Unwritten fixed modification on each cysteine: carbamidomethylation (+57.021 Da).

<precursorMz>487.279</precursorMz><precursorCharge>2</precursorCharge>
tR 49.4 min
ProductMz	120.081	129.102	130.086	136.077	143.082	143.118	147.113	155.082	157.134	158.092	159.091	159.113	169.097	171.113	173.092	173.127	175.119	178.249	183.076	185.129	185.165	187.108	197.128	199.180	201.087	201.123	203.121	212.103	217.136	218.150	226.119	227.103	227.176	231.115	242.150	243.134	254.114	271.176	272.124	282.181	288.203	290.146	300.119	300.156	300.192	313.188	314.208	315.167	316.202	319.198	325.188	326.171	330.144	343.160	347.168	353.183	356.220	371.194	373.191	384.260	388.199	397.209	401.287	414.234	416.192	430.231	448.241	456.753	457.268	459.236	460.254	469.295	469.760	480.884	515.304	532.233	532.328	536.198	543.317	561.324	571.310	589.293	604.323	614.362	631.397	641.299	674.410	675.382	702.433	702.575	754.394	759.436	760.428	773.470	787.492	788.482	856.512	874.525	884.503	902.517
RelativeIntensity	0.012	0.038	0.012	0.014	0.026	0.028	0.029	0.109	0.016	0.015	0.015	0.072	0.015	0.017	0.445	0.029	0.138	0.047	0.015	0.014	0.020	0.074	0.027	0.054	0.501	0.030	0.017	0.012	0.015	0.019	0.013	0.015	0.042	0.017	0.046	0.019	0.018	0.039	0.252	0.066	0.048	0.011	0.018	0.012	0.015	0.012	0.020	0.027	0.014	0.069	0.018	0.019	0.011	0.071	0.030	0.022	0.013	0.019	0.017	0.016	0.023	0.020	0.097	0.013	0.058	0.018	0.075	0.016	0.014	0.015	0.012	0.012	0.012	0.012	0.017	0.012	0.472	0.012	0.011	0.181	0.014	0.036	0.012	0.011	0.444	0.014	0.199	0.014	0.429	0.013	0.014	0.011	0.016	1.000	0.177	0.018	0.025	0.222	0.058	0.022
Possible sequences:
* AEAAVMILR (99%)
Formula: C42H76N12O12S | Source protein: SLH domain-containing protein (Moth_2145, Q2RGK4) | Protein's organism: Moorella thermoacetica | Order not shown by the fragments: none
Assignments: 773.470 is y_7; 201.087 is b_2; 532.328 is y_4; 173.092 is a_2; 631.397 is y_5; 702.433 is y_6; 272.124 is b_3; 175.119 is y_1; 401.287 is y_3; 343.160 is b_4; 884.503 is y_8-H2O; 199.180 is internal IL-CO; 288.203 is y_2; 242.150 is internal AAV; 227.176 is internal IL; 271.176 is y_2-NH3; 143.118 is internal AV-CO; 315.167 is a_4; 143.082 is internal AA; 902.517 is y_8; 371.194 is internal EAAV; 254.114 is b_3-H2O; 203.121 is internal VM-CO; 373.191 is internal AAVM; 231.115 is internal VM; 515.304 is y_4-NH3; 171.113 is internal AV; 384.260 is y_3-NH3; 158.092 is y_1-NH3; 183.076 is b_2-H2O; 316.202 is y_5^2
Probable co-eluting peptide: VSLLIETAK [z=2] - 147.113 is y_1; 187.108 is b_2; 218.150 is y_2; 300.192 is b_3; 319.198 is y_3; 448.241 is y_4; 561.324 is y_5; 674.410 is y_6; 787.492 is y_7; 874.525 is y_8

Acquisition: The sample was prepared from Moorella thermoacetica ATCC 39073. Sample conditions: strain: ATCC 39073. Protease used: trypsin. Instrument used: Orbitrap Fusion Lumos. Fragmentation used: HCD.